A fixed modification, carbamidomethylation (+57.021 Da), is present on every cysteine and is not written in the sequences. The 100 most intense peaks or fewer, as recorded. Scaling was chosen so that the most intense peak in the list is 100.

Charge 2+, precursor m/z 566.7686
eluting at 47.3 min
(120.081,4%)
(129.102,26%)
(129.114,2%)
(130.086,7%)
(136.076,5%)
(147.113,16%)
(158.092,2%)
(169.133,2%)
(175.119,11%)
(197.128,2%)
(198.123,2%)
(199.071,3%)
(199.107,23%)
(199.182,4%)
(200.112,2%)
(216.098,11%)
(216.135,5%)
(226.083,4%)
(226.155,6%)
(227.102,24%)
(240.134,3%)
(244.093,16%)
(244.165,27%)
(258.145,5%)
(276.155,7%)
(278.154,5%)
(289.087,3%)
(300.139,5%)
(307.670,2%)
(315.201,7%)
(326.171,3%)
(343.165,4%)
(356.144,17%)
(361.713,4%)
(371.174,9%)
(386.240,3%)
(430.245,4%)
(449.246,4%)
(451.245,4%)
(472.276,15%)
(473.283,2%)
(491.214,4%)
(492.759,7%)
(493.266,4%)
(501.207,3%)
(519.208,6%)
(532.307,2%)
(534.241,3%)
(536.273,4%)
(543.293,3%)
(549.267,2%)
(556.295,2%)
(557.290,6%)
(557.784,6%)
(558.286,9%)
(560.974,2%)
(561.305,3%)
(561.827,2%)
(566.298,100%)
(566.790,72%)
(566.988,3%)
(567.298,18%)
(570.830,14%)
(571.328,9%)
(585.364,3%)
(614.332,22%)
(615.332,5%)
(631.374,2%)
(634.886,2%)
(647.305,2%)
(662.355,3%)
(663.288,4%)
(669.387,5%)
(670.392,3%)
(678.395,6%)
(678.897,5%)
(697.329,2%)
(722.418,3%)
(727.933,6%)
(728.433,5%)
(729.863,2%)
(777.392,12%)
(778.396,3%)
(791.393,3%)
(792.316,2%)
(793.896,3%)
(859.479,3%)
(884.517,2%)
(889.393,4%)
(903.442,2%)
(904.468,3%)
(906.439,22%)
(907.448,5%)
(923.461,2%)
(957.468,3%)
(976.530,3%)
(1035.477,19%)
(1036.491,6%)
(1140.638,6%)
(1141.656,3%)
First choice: PEEYPMAAPK (near certain)
Mods: none | Elemental formula: C51H77N11O16S | Monoisotopic mass: 1131.5270 Da | Error: -3.9 ppm | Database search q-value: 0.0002 | Measured neutral mass: 1131.523 Da | Peptide ends: one end was not made by the enzyme | Order not shown by the fragments: P5-M6
Assigned peaks:
| m/z | ion |
|---|---|
| 129.102 | y_1-H2O |
| 130.086 | y_1-NH3 |
| 136.076 | imm Y |
| 147.113 | y_1 |
| 199.107 | a_2 |
| 200.112 | a_2 13C |
| 226.155 | y_2-H2O |
| 227.102 | b_2 |
| 240.134 | internal AAP |
| 244.165 | y_2 |
| 300.139 | internal PMA |
| 307.670 | y_6++ |
| 315.201 | y_3 |
| 356.144 | b_3 |
| 371.174 | internal PMAA |
| 386.240 | y_4 |
| 491.214 | a_4 |
| 519.208 | b_4 |
| 614.332 | y_6 |
| 615.332 | y_6 13C |
| 777.392 | y_7 |
| 778.396 | y_7 13C |
| 906.439 | y_8 |
| 907.448 | y_8 13C |
| 1035.477 | y_9 |

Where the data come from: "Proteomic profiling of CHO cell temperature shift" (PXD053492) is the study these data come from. The sample was taken from Cricetulus griseus. Conditions of this sample: strain: CHO-K1 (monoclonal antibody producing); material: cells; medium: SFM-II; treatment: 37 °C (no shift). Proteins were digested with trypsin. Recorded with HCD fragmentation (instrument: Orbitrap Eclipse).